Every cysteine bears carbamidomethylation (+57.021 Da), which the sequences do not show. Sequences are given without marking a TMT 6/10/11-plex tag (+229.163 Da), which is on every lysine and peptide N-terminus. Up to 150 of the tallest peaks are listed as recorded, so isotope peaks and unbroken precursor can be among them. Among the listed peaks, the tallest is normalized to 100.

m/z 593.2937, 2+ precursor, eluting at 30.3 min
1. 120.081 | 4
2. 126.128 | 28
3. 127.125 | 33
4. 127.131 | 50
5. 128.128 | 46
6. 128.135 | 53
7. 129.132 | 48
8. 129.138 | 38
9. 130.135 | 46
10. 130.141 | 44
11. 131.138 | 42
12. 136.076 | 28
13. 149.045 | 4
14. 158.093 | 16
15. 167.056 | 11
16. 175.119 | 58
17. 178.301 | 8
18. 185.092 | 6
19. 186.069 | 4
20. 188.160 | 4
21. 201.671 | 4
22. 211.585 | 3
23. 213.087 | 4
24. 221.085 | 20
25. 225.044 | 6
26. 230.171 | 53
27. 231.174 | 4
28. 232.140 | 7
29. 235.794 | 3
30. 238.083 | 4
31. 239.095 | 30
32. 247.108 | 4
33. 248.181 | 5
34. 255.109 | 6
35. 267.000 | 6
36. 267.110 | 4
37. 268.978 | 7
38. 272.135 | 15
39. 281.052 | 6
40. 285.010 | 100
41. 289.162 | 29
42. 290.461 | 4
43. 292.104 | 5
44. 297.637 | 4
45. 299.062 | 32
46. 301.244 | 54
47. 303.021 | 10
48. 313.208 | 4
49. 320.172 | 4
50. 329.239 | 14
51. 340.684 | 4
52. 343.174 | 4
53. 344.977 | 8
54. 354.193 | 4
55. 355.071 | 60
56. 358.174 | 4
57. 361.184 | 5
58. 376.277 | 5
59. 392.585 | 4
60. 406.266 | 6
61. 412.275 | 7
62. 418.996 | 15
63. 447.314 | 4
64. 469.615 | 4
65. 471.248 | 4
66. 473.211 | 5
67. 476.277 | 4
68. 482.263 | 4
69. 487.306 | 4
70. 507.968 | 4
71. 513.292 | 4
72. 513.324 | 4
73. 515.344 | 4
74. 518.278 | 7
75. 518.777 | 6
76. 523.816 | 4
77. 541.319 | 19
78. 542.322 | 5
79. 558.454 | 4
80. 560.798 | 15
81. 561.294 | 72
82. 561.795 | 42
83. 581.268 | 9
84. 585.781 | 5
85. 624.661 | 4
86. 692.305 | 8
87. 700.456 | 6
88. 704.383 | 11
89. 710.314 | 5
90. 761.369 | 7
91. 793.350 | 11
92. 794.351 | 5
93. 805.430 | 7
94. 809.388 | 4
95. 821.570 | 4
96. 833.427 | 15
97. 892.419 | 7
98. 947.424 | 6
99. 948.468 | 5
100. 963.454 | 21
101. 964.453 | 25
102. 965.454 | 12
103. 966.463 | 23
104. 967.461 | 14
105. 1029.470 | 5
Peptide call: VM(ox)EYENR
Certainty: confident, 98%
Cleavages seen: 5 of 6; From protein: Calcium uptake protein 1, mitochondrial (Micu1, Q8VCX5); Order taken from the database: Y4-E5
Peaks accounted for: 175.119 -> y1 +R, 289.162 -> y2 +N, 581.268 -> y4 +YE, 710.314 -> y5 +E, 329.239 -> b1 +V, 476.277 -> b2 +M(ox), 158.093 -> y1-NH3, 272.135 -> y2-NH3, 692.305 -> y5-H2O, 793.350 -> y6-CH4SO, 412.275 -> b2-CH4SO, 541.319 -> b3-CH4SO, 704.383 -> b4-CH4SO, 833.427 -> b5-CH4SO, 301.244 -> a1, 561.294 -> parent-CH4SO++, 136.076 -> immonium Y, 230.171 -> tag ion, 126.128 -> tag reporter, 127.125 -> tag reporter, 127.131 -> tag reporter, 128.128 -> tag reporter, 128.135 -> tag reporter, 129.132 -> tag reporter, 129.138 -> tag reporter, 130.135 -> tag reporter, 130.141 -> tag reporter, 131.138 -> tag reporter, 231.174 -> tag ion 13C, 542.322 -> b3-CH4SO 13C, 561.795 -> parent-CH4SO++ 13C, 794.351 -> y6-CH4SO 13C

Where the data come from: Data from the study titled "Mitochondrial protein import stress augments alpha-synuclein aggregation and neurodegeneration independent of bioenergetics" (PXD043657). Species sampled: Mus musculus. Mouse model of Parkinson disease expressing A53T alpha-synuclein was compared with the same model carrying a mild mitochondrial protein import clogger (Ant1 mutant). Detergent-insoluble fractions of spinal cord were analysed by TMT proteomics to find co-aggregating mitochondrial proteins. Experimental condition: material: spinal cord, Triton X-100 insoluble fraction; extract: 0.5% Triton X-100 insoluble fraction. For digestion, trypsin was used. The spectra were recorded on Orbitrap Fusion Lumos.